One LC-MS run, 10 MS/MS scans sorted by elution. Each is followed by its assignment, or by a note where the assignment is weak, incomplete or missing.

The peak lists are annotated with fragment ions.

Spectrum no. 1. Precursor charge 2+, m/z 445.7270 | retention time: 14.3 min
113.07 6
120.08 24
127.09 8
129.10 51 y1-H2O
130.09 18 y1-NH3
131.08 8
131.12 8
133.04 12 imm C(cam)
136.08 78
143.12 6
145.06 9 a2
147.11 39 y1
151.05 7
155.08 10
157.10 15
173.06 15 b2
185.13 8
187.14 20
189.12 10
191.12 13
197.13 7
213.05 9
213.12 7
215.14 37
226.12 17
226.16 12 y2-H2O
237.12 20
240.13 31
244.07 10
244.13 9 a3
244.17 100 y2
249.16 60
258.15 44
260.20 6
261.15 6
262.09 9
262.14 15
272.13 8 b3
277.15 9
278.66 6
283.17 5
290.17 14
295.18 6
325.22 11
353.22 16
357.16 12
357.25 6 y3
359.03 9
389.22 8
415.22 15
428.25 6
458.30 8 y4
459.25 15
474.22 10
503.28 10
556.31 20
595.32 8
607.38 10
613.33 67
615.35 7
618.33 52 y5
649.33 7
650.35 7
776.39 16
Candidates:
1. DGVC(cam)TIPK isolated at M+1 (confidence 0.99)
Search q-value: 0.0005

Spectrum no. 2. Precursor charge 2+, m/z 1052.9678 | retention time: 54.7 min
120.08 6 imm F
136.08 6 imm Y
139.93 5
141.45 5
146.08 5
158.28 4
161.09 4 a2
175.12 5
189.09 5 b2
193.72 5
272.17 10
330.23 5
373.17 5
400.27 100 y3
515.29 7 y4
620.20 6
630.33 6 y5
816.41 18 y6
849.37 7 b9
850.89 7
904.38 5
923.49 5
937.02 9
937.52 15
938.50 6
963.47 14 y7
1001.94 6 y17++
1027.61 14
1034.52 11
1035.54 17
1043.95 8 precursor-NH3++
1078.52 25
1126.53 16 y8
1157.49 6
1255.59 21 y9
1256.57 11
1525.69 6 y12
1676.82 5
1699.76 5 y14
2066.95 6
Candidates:
1. TSTDSSGNVEYFWDDPRK isolated at M+1 (confidence 0.99)
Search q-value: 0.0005

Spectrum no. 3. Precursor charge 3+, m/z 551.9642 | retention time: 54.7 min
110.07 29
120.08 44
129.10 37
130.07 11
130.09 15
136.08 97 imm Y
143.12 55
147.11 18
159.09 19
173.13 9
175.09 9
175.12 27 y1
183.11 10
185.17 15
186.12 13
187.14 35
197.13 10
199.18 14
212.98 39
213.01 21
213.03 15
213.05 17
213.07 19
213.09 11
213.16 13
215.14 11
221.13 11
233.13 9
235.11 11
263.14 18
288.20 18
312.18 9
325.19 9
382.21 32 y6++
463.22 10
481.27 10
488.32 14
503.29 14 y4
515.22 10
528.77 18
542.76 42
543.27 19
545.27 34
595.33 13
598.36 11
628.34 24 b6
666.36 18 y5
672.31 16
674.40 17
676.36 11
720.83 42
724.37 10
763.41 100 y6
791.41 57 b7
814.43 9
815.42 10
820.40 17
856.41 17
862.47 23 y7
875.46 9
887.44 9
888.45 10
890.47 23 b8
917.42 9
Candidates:
1. SRDGLVYVPYQISR isolated at M+1 (confidence 0.90)
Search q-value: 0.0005

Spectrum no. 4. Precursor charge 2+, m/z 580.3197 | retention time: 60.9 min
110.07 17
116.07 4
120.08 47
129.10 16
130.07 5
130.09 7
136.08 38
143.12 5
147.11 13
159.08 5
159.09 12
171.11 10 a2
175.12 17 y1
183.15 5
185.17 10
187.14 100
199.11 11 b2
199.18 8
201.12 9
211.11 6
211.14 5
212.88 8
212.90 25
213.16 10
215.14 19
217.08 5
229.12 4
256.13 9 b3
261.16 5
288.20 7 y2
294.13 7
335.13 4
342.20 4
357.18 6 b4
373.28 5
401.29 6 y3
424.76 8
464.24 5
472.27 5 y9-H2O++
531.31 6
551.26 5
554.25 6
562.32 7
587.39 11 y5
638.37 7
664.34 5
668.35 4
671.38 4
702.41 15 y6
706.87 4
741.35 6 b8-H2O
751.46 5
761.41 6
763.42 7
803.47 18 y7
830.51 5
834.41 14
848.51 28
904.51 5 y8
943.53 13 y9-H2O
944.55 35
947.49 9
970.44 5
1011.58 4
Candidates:
1. (fo)-GLGTTDSVLIR (confidence 0.85)
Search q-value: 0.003

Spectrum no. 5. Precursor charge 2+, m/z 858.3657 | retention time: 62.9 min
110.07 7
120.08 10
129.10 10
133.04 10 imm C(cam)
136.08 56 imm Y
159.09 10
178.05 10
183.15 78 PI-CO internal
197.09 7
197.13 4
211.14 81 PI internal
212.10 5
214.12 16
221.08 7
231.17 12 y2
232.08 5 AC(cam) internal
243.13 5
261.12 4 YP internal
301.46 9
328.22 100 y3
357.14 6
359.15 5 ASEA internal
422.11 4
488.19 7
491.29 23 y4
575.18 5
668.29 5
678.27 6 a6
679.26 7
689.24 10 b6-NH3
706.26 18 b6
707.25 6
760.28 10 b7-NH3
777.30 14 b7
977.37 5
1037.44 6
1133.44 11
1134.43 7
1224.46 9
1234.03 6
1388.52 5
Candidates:
1. NNM(ox)C(cam)GIASEAC(cam)YPIV isolated at M+1 (confidence 0.90)
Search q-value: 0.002

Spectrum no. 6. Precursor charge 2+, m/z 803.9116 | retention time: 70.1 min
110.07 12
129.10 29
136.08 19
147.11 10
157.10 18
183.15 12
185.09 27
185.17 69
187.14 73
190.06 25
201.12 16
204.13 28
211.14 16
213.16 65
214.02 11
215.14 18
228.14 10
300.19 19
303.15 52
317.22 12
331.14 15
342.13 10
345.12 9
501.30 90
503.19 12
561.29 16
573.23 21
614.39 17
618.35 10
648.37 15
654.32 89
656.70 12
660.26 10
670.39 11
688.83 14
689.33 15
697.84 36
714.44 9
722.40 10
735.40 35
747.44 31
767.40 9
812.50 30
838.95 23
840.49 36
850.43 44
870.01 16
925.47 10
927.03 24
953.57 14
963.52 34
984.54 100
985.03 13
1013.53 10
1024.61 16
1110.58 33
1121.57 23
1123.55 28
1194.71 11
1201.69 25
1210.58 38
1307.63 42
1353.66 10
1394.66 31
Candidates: none found

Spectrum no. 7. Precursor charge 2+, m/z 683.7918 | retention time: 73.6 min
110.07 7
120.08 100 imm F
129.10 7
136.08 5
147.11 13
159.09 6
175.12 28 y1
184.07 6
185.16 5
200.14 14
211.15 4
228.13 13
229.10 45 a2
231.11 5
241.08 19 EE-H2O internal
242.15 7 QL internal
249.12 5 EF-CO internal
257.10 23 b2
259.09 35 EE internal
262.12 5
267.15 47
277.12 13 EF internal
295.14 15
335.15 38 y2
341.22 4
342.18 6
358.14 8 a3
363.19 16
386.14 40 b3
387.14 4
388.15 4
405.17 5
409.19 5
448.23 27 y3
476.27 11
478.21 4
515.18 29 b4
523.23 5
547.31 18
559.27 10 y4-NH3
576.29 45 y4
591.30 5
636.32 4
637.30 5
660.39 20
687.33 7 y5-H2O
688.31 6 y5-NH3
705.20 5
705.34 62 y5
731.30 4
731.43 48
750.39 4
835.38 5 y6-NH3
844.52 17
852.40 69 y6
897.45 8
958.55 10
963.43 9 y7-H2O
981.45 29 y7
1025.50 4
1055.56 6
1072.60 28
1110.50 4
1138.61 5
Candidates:
1. C(pyrocam)LEEFEQLC(cam)R (confidence 0.75)

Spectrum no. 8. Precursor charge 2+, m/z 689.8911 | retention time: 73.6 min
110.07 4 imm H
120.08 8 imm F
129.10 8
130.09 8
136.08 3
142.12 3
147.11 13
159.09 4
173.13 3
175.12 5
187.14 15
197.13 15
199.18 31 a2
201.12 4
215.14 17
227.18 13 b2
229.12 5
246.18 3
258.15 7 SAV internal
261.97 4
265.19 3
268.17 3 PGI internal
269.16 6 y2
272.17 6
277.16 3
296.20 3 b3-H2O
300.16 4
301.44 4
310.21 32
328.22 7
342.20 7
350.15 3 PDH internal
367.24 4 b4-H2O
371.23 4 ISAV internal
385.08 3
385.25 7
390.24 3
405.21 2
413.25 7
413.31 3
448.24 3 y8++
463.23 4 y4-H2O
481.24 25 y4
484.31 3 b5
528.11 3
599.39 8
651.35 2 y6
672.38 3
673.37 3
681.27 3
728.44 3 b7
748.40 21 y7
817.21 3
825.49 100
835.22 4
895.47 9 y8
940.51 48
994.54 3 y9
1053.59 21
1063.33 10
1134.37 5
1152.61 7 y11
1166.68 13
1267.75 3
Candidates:
1. LISAVFPGIPDHL (confidence 0.99)
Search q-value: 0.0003

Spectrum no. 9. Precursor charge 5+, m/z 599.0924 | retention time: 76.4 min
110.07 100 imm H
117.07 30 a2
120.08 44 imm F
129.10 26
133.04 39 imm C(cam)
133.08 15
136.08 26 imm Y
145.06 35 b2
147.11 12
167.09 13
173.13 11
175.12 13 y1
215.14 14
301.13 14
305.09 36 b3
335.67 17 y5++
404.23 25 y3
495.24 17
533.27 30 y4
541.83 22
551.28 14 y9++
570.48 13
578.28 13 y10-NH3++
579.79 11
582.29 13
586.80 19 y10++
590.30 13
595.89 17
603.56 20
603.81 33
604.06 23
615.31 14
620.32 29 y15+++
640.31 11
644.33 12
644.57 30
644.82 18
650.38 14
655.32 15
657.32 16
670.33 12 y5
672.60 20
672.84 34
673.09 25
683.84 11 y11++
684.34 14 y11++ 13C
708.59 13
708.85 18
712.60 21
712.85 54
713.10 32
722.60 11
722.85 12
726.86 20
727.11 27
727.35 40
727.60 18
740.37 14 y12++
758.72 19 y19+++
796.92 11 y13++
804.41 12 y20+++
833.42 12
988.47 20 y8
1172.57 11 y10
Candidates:
1. SGC(cam)LYHSTVQHELLH(cam)ALGFNHEQTR (confidence 0.70)

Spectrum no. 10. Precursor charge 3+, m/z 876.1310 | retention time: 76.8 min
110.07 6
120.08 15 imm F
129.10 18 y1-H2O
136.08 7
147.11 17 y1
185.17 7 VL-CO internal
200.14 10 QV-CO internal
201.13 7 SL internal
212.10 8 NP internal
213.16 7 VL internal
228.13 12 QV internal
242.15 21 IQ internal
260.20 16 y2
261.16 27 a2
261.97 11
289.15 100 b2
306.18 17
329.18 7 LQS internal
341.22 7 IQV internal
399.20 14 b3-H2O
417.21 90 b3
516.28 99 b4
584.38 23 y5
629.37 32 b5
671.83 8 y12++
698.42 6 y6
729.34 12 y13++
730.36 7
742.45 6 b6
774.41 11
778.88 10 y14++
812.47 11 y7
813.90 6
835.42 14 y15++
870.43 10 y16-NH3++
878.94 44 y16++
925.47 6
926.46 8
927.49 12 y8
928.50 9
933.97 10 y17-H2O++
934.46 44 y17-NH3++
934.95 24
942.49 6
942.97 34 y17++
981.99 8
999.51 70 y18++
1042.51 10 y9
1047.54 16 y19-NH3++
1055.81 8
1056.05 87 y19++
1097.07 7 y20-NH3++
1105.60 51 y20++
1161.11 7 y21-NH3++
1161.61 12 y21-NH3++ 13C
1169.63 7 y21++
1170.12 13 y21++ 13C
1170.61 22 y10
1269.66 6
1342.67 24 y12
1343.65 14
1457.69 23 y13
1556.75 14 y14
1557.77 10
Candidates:
1. (fo)-FIQVLLQSLVDGDKDDNNPNLIK (confidence 0.70)

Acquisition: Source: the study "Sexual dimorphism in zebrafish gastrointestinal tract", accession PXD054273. Sample source (organism): Danio rerio. Recorded for this sample: material: gastrointestinal tract. Proteins were digested with trypsin. The peptide ions were fragmented by HCD; the mass spectrometer was Q Exactive HF.